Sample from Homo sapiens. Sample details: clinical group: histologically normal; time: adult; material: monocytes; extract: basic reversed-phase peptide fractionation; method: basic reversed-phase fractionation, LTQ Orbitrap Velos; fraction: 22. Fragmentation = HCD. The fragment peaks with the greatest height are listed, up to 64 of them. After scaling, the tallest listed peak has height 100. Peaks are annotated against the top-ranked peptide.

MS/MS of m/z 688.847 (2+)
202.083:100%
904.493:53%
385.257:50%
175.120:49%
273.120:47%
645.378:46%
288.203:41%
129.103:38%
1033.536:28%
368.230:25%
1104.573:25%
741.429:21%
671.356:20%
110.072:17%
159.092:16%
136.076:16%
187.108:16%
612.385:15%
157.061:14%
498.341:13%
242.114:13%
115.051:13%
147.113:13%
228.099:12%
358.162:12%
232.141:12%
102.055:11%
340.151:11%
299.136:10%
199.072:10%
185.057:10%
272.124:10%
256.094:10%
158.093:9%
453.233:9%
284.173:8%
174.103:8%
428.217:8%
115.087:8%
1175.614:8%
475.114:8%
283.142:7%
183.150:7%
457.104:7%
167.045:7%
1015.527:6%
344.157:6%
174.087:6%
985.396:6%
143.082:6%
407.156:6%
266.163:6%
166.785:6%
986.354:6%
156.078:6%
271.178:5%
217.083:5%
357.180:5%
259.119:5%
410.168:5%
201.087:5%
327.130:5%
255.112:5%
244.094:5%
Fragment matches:
mz,ion
102.055,immonium E
115.087,internal AA-CO
136.076,immonium Y
143.082,internal AA
158.093,y1-NH3
174.087,a2
175.120,y1
185.057,b2-NH3
201.087,internal AE
202.083,b2
244.094,internal EN
255.112,b3-H2O
256.094,b3-NH3
271.178,y2-NH3
272.124,internal AAE
273.120,b3
288.203,y2
327.130,b4-NH3
344.157,b4
357.180,internal ENI
368.230,y3-NH3
385.257,y3
407.156,internal YEN
498.341,y4
612.385,y5
741.429,y6
904.493,y7
1015.527,y8-H2O
1033.536,y8
1104.573,y9
1175.614,y10
Peptide call: SNAAEYENIPIR (99%)
Molecular formula: C59H93N17O21
Theoretical neutral mass: 1375.6732 Da
Bond coverage: 10 of 11
Source protein: U5 small nuclear ribonucleoprotein 200 kDa helicase (SNRNP200, O75643)
Position in protein: 1850-1861